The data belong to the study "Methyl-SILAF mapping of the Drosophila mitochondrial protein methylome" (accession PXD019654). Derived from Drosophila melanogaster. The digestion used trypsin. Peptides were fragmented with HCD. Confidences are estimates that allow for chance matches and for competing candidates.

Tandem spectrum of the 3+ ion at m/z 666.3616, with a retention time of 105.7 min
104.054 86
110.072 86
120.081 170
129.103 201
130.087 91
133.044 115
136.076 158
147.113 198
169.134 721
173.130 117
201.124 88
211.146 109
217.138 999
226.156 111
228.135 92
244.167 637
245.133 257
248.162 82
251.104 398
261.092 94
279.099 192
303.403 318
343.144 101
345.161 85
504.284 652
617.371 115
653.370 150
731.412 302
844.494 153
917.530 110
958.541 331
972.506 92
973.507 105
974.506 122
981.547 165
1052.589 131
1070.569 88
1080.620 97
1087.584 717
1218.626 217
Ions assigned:
- 110.072: imm H
- 120.081: imm F
- 129.103: y1-H2O
- 130.087: y1-NH3
- 133.044: imm C(cam)
- 147.113: y1
- 173.130: a2
- 201.124: b2
- 343.144: b3-H2O
- 653.370: y12²⁺
- 1080.620: y10
Suggested sequence: LSC[Carbamidomethyl]LAFPQHASVLAQVQK - 60%; else something else - 40%
Measured neutral mass: 1996.063 Da